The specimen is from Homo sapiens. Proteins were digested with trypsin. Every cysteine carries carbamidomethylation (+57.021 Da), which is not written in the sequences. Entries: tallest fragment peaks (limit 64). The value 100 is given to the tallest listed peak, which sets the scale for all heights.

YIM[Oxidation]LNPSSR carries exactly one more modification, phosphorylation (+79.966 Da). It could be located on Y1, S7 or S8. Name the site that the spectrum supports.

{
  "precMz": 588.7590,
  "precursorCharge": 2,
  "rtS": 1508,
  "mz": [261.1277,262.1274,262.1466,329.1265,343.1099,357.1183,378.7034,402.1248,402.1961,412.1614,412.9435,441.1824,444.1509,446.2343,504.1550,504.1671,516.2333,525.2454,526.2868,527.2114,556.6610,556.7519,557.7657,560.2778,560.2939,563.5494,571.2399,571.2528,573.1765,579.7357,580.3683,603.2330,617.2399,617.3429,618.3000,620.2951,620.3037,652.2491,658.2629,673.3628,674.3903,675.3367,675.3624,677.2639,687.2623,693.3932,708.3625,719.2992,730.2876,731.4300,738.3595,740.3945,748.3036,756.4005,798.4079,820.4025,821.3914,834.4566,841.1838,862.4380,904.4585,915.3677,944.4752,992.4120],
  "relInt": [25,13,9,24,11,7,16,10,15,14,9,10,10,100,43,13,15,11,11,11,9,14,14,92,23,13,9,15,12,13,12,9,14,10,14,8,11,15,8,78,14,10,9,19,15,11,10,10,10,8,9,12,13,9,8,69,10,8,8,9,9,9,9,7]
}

The ions y4 at 446.2343, y5 at 560.2778 and y6 at 673.3628 fit Y1 and not S7. The ion evidence from y4 at 446.2343, y5 at 560.2778 and y6 at 673.3628 matches a modified Y1 and not a modification on S8. The modification is placed on Y1, which gives Y[Phospho]IM[Oxidation]LNPSSR.

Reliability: 99%
Peak identities: 446.2343 [y4]; 560.2778 [y5]; 673.3628 [y6]; 820.4025 [y7]; 504.1550 [b3]; 261.1277 [internal-IM[Oxidation]]; 329.1265 [a2]; 617.2399 [b4]; 756.4005 [y7-64]; 915.3677 [b7]; 262.1466 [y2]; 357.1183 [b2]